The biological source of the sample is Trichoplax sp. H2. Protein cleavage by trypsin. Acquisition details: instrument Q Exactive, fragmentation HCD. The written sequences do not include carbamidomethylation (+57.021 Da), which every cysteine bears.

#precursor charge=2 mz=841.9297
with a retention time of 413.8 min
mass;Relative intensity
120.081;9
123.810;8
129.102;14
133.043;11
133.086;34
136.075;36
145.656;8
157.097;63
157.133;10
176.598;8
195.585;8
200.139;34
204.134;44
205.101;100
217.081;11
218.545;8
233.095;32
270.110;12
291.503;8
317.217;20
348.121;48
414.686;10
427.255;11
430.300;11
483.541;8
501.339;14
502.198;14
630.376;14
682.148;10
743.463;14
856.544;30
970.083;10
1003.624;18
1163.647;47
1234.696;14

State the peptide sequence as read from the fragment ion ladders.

Precursor m/z = 841.9297, charge = 2+, neutral mass = 1681.845 Da.

Stepping through the y ions from the C-terminus, beginning from water plus a proton (19.018):
y2 204.134: +185.116 = possibly G + K
y3 317.217: +113.083 = L/I
y4 430.300: +113.083 = L/I
y5 501.339: +71.039 = A
y6 630.376: +129.037 = E
y7 743.463: +113.087 = L/I
y8 856.544: +113.081 = L/I
y9 1003.624: +147.080 = F
y10 1163.647: +160.023 = C(+57.02)
y11 1234.696: +71.049 = A
The last y ion falls 448.16 short of MH+, which corresponds to a gap, left open

b ions read from the N-terminal end; the starting point is a proton (1.007):
b2 233.095: +232.088 = possibly M + T
b3 348.121: +115.026 = D

Joining the ladders at b 348.121 and y 1234.696: 101.04 = T

Putting the steps together: <232.088>DTACFLLEALL<185.116>. This is not a full sequence. Read L as L or I.

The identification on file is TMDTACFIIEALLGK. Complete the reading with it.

The gap of 232.088 is TM, calculated 232.088.
The gap of 185.116 is GK, calculated 185.116.
The whole peptide comes to 1681.842 Da, against 1681.845 measured.

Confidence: 99%
Identified fragments:
a(2)	205.101
b(3)	348.121
y(10)	1163.647
y(2)	204.134
b(2)	233.095
y(8)	856.544
y(3)	317.217
y(9)	1003.624
y(6)	630.376
y(11)	1234.696
y(5)	501.339
y(7)	743.463
b(5)-H2O	502.198
y(1)-H2O	129.102
y(4)	430.300
C(cam) immonium	133.043
int IIEA	427.255
int DT	217.081
F immonium	120.081